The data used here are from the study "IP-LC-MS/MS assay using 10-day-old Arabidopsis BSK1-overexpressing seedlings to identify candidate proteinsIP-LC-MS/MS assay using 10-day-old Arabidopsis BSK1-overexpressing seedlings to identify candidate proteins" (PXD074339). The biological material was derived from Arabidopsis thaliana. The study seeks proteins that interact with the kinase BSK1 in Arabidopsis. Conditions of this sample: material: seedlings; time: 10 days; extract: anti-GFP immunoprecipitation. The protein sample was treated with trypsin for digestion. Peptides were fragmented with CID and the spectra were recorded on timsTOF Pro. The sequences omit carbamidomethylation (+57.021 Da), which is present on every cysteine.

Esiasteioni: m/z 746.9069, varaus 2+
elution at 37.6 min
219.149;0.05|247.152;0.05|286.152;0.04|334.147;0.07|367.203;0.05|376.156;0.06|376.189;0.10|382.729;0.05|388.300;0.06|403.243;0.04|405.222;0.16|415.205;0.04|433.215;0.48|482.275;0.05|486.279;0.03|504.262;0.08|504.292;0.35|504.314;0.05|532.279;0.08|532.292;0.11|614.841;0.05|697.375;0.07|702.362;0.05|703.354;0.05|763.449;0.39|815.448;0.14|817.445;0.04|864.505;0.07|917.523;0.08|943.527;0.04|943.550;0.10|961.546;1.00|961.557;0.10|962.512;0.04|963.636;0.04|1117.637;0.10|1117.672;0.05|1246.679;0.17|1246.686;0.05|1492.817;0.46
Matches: {"VFEGVPTPYDKIK": "99%"}
PTMs: none
Formula: C71H109N15O20
Error: +1.3 ppm
Precursor neutral mass: 1491.799 Da
Stretches of unproven order: P8-D10, K11-K13
Fragment matches: 388.300: y(3) +KIK; 763.449: y(6) +PYD; 864.505: y(7) +T; 961.546: y(8) +P; 1117.637: y(10) +GV; 1246.679: y(11) +E; 697.375: y(12)++ +F; 376.189: b(3) +VFE; 433.215: b(4) +G; 532.279: b(5) +V; 943.527: y(8)-H2O; 614.841: y(11)-H2O++; 415.205: b(4)-H2O; 219.149: a(2); 1492.817: precursor; 376.156: internal PYD